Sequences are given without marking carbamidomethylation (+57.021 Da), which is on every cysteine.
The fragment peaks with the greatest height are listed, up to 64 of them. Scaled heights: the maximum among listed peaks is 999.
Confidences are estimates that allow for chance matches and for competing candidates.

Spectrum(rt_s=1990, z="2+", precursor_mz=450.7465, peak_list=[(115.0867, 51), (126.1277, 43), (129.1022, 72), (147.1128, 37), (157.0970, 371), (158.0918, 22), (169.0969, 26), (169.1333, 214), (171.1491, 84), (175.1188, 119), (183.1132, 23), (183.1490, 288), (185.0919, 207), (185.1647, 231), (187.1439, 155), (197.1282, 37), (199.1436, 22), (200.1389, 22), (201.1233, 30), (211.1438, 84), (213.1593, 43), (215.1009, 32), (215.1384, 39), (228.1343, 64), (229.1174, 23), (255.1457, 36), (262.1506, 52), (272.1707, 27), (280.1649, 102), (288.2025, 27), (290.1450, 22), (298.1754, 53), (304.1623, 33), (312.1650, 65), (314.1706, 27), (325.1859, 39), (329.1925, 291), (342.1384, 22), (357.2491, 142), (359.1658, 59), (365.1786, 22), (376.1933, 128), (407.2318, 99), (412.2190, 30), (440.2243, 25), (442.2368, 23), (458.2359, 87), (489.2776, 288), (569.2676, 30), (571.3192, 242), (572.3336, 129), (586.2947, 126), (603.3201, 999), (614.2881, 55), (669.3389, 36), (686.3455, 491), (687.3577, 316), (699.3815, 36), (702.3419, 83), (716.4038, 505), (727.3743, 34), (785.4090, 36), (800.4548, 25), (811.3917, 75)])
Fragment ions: y(1) at 175.12 | y(2) at 262.15 | y(3) at 376.19 | y(4) at 489.28 | y(5) at 603.32 | y(6) at 716.40 | y(7) 2+ at 407.23 | b(2) at 185.09 | b(3) at 298.18 | b(4) at 412.22 | y(1)-NH3 at 158.09 | y(3)-NH3 at 359.17 | y(5)-NH3 at 586.29 | y(6)-NH3 at 699.38 | b(3)-H2O at 280.16 | a(2) at 157.10 | precursor-NH3 2+ at 442.24 | PI-CO internal at 183.15 | IN-CO internal at 200.14 | PI internal at 211.14 | IN internal at 228.13 | PIN internal at 325.19
Matches:
1. SPINLNSR - very strong
Formula: C37H65N13O13 | Theoretical neutral mass: 899.4825 Da | Cleavages seen: 7 of 7 | Protein: Carbonic anhydrase-related protein (CA8, P35219) | Taxon: Homo sapiens | Precursor neutral mass: 899.478 Da | Order not shown by the fragments: none

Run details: Biological source: Homo sapiens. The fragmentation method was HCD.